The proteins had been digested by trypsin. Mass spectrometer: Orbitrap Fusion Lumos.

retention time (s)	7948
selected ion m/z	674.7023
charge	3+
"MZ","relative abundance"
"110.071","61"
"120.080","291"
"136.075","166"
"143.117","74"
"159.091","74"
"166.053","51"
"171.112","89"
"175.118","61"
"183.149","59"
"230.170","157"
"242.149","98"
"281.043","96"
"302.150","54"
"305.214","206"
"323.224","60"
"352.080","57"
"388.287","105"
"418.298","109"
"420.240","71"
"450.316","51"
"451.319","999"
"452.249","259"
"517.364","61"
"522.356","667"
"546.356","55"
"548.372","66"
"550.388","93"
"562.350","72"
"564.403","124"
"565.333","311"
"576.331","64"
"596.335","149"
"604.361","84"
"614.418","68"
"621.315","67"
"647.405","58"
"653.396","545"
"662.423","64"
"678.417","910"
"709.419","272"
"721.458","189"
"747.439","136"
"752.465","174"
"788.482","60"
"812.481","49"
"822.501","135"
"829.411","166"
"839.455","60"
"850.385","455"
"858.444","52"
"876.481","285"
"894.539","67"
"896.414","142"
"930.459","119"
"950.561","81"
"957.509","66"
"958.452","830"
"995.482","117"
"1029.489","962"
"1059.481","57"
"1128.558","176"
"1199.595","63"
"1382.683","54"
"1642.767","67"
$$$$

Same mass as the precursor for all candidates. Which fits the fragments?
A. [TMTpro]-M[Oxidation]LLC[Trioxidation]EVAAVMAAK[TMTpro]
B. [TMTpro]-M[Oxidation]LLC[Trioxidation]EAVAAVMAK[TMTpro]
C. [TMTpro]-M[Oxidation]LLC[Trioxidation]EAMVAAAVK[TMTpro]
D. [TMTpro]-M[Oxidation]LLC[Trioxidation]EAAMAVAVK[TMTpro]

The answer is B, [TMTpro]-M[Oxidation]LLC[Trioxidation]EAVAAVMAK[TMTpro].

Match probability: 90%
Peak annotations: 451.32 y1+; 522.36 y2+; 653.40 y3+; 752.47 y4+; 894.54 y6+; 452.25 b1+; 565.33 b2+; 678.42 b3+; 829.41 b4+; 958.45 b5+; 1029.49 b6+; 1128.56 b7+; 1199.60 b8+; 614.42 b3-CH4SO+; 930.46 a5+; 143.12 AV-CO internal; 171.11 AV internal; 242.15 AVA internal; 281.04 C[Trioxidation]E internal; 352.08 C[Trioxidation]EA internal; 305.21 tag ion